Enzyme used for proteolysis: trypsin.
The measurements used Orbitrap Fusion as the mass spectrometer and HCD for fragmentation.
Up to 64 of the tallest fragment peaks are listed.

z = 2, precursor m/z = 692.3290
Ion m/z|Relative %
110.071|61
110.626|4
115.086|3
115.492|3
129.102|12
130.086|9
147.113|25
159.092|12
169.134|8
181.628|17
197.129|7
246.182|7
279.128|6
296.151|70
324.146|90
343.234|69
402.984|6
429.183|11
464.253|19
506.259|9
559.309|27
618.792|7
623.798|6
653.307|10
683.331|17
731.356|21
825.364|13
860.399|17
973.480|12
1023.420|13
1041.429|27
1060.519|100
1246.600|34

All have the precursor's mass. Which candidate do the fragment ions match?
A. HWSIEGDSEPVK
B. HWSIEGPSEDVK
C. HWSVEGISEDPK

Option A, HWSIEGDSEPVK.

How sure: 99%
What each peak is:
110.071 immonium H
129.102 y1-H2O
130.086 y1-NH3
147.113 y1
159.092 immonium W
169.134 internal PV-CO
197.129 internal PV
246.182 y2
296.151 a2
324.146 b2
343.234 y3
506.259 b4-H2O
559.309 y5
623.798 y11++
653.307 b5
683.331 precursor-H2O++
731.356 y7
825.364 b7
860.399 y8
973.480 y9
1023.420 b9-H2O
1041.429 b9
1060.519 y10
1246.600 y11